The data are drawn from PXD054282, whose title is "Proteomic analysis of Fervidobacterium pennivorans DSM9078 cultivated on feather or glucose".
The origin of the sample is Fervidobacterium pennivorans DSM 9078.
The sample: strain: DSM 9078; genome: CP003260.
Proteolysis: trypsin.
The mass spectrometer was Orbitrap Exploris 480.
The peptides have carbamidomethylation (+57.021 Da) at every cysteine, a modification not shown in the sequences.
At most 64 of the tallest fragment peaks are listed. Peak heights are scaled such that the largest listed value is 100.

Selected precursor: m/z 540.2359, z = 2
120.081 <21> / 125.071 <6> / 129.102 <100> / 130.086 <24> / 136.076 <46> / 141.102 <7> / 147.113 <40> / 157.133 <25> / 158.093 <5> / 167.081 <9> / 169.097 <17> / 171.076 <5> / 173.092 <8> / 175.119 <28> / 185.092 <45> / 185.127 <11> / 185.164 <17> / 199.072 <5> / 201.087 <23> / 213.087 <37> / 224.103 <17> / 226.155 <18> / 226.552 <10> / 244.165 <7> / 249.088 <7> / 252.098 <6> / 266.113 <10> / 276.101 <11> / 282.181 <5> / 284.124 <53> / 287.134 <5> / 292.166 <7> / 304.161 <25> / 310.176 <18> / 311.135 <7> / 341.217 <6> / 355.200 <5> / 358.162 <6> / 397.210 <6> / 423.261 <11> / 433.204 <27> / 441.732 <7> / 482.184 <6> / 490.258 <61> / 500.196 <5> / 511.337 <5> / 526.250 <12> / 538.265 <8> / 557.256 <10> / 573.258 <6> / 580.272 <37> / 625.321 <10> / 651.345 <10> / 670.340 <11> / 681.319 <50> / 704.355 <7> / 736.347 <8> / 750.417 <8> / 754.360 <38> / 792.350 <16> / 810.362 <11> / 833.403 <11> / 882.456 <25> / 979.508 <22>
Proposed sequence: (pyro)-QSAETFEER
Estimated confidence: very high
Monoisotopic mass: 1078.4567 Da | Intensity explained: 22% | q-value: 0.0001 | Precursor neutral mass: 1078.457 Da | Order not fixed by the main ion series: Q1-S2
Identified fragments: 681.319 y5 | 580.272 y4 | 175.119 y1 | 433.204 y3 | 304.161 y2 | 120.081 immonium F | 792.350 y6-H2O | 810.362 y6 | 482.184 b5-H2O | 252.098 b3-H2O | 287.134 y2-NH3 | 500.196 b5 | 171.076 a2 | 158.093 y1-NH3 | 199.072 b2
Likely co-fragmented peptide: DPAIEDPKESDLYK (3+), giving 147.113 y1 | 213.087 b2 | 284.124 b3 | 310.176 y2 | 397.210 b4 | 423.261 y3 | 526.250 b5 | 625.321 y5 | 754.360 y6 | 882.456 y7 | 979.508 y8